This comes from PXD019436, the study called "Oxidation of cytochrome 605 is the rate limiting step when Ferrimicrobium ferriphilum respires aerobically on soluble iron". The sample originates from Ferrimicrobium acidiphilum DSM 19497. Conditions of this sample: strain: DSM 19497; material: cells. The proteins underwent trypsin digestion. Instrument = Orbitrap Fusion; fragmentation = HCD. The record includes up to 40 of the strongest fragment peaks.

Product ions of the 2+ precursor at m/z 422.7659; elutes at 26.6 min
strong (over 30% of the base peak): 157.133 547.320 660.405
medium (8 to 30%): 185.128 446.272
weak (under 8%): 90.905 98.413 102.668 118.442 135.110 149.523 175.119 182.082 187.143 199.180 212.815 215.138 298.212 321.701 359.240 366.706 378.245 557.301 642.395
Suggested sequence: AILTSLAR (0.99)
Calculated monoisotopic mass: 843.5178 Da
Precursor mass error: -0.7 ppm
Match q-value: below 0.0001
Protein match: Leucine-binding protein domain-containing protein (FEAC_01550, A0A0D8FY18)
Taxon: Ferrimicrobium acidiphilum
Precursor neutral mass: 843.517 Da
Order not fixed by the main ion series: A1-I2, L6-A7
Labelled peaks: 157.133 -> a2, 175.119 -> y1, 185.128 -> b2, 187.143 -> internal LT-CO, 215.138 -> internal LT, 298.212 -> b3, 321.701 -> y6-H2O++, 359.240 -> y3, 378.245 -> y7-H2O++, 446.272 -> y4, 547.320 -> y5, 642.395 -> y6-H2O, 660.405 -> y6